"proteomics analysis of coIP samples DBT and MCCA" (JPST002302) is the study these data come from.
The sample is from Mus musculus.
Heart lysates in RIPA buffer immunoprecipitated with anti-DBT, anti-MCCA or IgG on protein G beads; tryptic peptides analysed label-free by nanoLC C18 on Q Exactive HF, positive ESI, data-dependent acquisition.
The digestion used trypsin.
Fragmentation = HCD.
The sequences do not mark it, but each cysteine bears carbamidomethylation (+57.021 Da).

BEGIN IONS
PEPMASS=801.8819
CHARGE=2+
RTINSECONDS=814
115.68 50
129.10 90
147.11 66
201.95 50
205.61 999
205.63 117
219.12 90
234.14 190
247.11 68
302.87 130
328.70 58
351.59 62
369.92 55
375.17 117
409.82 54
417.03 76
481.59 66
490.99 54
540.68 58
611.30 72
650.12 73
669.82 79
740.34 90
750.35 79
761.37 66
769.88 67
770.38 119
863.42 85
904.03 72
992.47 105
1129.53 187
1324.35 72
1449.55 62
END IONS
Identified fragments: 147.11 (y1 +K); 234.14 (y2 +S); 750.35 (y7); 863.42 (y8 +L); 992.47 (y9 +E); 1129.53 (y10 +H); 247.11 (b2 +M[+15.9949]V); 375.17 (b3 +Q); 611.30 (b5 +VH); 740.34 (b6 +E); 129.10 (y1-H2O); 669.82 (y12-H2O++); 219.12 (a2); 769.88 (p-CH4SO++); 770.38 (p-CH4SO++ M+1)
Matches:
#1 M[+15.9949]VQVHELGCEGISK: secure
PTMs: oxidation on M1
Elemental formula: C66H111N19O23S2
Share of listed intensity explained: 41%
Backbone bonds with an ion: 8 of 13
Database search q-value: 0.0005
From protein: Protein transport protein Sec23A (Sec23a, Q01405)
Protein positions: 172-185
Organism: Mus musculus
Observed mass: 1601.749 Da